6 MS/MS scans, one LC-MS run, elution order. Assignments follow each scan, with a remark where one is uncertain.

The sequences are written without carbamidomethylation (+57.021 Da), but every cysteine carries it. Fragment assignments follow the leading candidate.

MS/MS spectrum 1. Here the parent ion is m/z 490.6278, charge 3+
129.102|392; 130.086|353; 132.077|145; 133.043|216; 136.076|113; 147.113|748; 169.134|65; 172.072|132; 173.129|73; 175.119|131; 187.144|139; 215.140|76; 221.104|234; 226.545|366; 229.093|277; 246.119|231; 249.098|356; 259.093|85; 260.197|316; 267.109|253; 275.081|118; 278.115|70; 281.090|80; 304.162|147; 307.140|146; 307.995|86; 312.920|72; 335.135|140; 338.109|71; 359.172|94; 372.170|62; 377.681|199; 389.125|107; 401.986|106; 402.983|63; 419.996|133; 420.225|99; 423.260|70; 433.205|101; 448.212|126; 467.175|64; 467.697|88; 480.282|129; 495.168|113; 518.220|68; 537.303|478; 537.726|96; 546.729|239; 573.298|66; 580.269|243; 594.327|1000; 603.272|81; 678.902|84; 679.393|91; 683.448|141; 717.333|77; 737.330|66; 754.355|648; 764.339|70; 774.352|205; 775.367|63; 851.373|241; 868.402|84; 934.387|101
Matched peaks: 129.10 = y1-H2O, 130.09 = y1-NH3, 147.11 = y1, 187.14 = a2, 215.14 = b2, 678.90 = y12++, 683.45 = y6
Call: ITSKNDKPVIQVK [probable]
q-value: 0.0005
Probable co-eluting peptide: EHLGTCGHFEER/3 at m/z 491.22, with 175.12 = y1, 267.11 = b2, 304.16 = y2, 433.21 = y3, 580.27 = y4, 717.33 = y5, 774.35 = y6, 934.39 = y7

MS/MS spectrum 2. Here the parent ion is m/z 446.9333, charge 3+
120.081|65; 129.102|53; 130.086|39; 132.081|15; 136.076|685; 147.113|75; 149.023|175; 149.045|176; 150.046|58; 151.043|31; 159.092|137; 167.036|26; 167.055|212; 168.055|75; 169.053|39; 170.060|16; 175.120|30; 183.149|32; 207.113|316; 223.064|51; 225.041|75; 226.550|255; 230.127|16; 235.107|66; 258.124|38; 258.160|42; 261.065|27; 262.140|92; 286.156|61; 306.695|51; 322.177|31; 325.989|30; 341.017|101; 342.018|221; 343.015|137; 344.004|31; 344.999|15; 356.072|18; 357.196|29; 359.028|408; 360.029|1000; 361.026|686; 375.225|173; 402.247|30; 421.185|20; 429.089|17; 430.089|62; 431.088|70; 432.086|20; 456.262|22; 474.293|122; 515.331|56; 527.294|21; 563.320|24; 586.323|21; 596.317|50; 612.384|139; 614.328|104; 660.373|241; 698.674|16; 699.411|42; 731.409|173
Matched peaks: 175.12 = y1, 306.70 = y5++, 402.25 = y3, 456.26 = b4, 515.33 = y4, 527.29 = b5, 596.32 = b6-H2O, 612.38 = y5, 614.33 = b6
Call: ARLDASIPLNLR [probable]
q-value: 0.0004
Source protein: amidase (FOMPIDRAFT_130741, S8EQX9)

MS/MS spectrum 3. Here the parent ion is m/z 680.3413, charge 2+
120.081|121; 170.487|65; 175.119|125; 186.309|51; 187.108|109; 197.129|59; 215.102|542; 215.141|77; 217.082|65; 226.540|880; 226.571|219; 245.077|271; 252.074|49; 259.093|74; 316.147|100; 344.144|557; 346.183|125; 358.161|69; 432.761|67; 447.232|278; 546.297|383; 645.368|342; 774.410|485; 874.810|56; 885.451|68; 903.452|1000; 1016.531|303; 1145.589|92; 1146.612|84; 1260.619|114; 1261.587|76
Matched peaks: 175.12 = y1, 187.11 = a2, 215.10 = b2, 217.08 = int DE-CO, 245.08 = int DE, 259.09 = int EE, 316.15 = a3, 344.14 = b3, 346.18 = y3, 358.16 = int DEI, 447.23 = y4, 546.30 = y5, 645.37 = y6, 774.41 = y7, 885.45 = y8-H2O, 903.45 = y8, 1016.53 = y9, 1145.59 = y10, 1260.62 = y11
Call: VDEIEEVVTGNR [confident]
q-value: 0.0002

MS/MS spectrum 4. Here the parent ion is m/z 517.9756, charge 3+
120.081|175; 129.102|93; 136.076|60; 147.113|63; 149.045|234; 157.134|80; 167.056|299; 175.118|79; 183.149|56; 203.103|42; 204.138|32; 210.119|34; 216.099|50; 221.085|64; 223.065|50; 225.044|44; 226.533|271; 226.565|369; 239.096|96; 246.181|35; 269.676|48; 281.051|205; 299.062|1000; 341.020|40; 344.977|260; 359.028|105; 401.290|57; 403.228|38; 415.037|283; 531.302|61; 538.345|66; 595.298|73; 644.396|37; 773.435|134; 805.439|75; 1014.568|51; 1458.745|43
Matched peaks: 120.08 = F immonium, 175.12 = y1, 269.68 = y4++, 401.29 = y3, 531.30 = b4, 538.35 = y4, 644.40 = b5, 773.44 = b6, 1014.57 = b8
Call: QRFVLELQHLLR [probable]
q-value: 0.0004

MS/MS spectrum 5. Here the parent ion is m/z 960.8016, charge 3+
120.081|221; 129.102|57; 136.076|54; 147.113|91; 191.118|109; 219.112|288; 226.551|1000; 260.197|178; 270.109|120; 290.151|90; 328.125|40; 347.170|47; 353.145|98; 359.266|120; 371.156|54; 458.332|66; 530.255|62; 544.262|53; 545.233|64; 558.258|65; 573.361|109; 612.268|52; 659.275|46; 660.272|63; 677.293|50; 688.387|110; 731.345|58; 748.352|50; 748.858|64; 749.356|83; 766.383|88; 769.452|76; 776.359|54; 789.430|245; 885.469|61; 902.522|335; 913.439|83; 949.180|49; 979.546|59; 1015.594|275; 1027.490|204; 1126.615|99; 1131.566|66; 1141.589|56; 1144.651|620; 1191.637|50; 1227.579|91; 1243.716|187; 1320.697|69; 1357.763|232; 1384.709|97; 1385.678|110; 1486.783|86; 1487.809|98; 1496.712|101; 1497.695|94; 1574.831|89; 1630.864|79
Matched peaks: 120.08 = F immonium, 136.08 = Y immonium, 748.35 = y6-H2O, 748.86 = y13++, 749.36 = y6-NH3, 766.38 = y6, 913.44 = y7, 1027.49 = y8, 1141.59 = b10, 1227.58 = y10, 1320.70 = b13-CH4SO, 1384.71 = b13, 1496.71 = y13
Call: VLSPHLLM[Oxidation]AYGGEPGDTVNFAEYVER [possible]
Probable co-eluting peptide: FAAGSENVELLTDDVVLK/2 at m/z 960.50, with 147.11 = y1, 219.11 = b2, 260.20 = y2, 290.15 = b3, 347.17 = b4, 359.27 = y3, 573.36 = y5, 677.29 = b7, 688.39 = y6, 776.36 = b8, 902.52 = y8, 1131.57 = b11, 1144.65 = y10, 1243.72 = y11, 1357.76 = y12, 1630.86 = y15

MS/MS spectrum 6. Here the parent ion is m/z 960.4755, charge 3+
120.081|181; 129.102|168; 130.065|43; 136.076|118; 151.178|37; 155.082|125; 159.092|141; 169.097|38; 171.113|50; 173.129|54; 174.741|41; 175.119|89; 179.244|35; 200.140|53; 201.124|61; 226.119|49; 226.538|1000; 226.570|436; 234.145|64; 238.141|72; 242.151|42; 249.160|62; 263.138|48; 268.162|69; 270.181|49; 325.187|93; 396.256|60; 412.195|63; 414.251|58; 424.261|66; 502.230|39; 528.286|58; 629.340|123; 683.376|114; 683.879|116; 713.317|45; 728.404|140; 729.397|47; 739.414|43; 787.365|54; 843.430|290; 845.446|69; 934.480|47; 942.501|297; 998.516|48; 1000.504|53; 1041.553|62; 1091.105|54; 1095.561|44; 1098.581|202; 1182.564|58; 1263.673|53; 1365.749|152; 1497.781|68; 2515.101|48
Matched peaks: 159.09 = W immonium, 175.12 = y1, 270.18 = int LGV, 325.19 = int PGLG, 412.20 = int PWQ, 414.25 = y4, 528.29 = y5, 629.34 = y6, 683.38 = y14++, 683.88 = y14++ isotope, 728.40 = y7, 843.43 = y8, 942.50 = y9, 1041.55 = y10, 1098.58 = y11, 1365.75 = y14
Call: TDGTPWQWDLWQPGLGVVDVTNPAAR [probable]
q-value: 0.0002
Source protein: alpha-D-xyloside xylohydrolase (FOMPIDRAFT_41842, S8G6T4)

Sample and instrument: In terms of species, the sample is from Fomitopsis pinicola. Proteins run briefly into SDS-PAGE, excised as a single band, trypsin digested; peptides analysed by LC-MS/MS on an Orbitrap (Q-Exactive HF / Exploris 480). Protease: trypsin. Instrument = Orbitrap Exploris 480.